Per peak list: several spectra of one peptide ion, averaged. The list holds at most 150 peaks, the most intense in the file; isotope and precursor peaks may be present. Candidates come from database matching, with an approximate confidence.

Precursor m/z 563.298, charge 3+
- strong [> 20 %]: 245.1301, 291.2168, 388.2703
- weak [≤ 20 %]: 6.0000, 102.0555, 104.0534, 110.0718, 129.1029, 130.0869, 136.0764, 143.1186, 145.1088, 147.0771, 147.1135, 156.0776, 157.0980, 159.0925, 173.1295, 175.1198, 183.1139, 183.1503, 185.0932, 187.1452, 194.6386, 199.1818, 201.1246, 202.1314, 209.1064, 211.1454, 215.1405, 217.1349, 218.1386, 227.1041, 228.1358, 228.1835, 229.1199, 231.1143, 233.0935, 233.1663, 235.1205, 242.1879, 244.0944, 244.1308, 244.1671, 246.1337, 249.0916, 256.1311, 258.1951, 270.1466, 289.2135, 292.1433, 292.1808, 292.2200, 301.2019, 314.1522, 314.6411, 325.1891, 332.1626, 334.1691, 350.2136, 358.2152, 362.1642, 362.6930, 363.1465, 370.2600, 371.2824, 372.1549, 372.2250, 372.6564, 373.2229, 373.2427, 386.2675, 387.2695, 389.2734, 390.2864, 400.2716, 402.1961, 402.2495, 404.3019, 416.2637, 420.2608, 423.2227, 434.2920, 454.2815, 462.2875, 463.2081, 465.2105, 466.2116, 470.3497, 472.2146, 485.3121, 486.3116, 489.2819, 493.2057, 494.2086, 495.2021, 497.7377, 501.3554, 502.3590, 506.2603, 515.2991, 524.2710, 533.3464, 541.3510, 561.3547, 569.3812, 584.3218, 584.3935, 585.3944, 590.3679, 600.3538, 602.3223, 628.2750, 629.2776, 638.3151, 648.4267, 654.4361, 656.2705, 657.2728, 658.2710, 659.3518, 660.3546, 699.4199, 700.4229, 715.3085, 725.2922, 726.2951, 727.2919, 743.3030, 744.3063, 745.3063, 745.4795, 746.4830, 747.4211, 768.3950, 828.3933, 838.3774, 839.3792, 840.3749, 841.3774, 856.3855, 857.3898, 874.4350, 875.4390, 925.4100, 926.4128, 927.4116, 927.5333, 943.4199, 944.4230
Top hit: (itraq4)-GC(cam)MYSLSPFIPK(itraq4)
Estimated confidence: firm
Chemical formula: C72[13C]6H122N16[15N]2O19S2 | Calculated mass: 1686.8717 Da | Explained intensity: 69% | Bond coverage: 11 of 11
Labelled peaks: 104.0534 = imm. M, 136.0764 = imm. Y, 145.1088 = whole tag, 157.0980 = int SP-CO, 173.1295 = int SL-CO, 183.1139 = int SL-H2O, 183.1503 = int IP-CO, 185.0932 = int SP, 194.6386 = y2++, 201.1246 = int SL, 202.1314 = b1, 211.1454 = int IP, 217.1349 = int PF-CO, 218.1386 = int PF-CO isotope, 245.1301 = int PF, 246.1337 = int PF isotope, 291.2168 = y1, 292.2200 = y1 isotope, 314.1522 = int SPF-H2O, 332.1626 = int SPF, 334.1691 = a2, 358.2152 = int PFI, 362.1642 = b2, 370.2600 = y2-H2O, 373.2427 = y5++, 388.2703 = y2, 389.2734 = y2 isotope, 465.2105 = a3, 466.2116 = a3 isotope, 493.2057 = b3, 494.2086 = b3 isotope, 501.3554 = y3, 502.3590 = y3 isotope, 628.2750 = a4, 629.2776 = a4 isotope, 648.4267 = y4, 656.2705 = b4, 657.2728 = b4 isotope, 658.2710 = b4 2nd isotope, 715.3085 = a5, 725.2922 = b5-H2O, 726.2951 = b5-H2O isotope, 727.2919 = b5-H2O 2nd isotope, 743.3030 = b5, 744.3063 = b5 isotope, 745.3063 = b5 2nd isotope, 745.4795 = y5, 746.4830 = y5 isotope, 828.3933 = a6, 838.3774 = b6-H2O, 839.3792 = b6-H2O isotope, 856.3855 = b6, 857.3898 = b6 isotope, 925.4100 = b7-H2O, 926.4128 = b7-H2O isotope, 927.4116 = b7-H2O 2nd isotope, 943.4199 = b7, 944.4230 = b7 isotope

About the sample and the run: Organism: Plasmodium falciparum. Spectra were acquired by HCD fragmentation.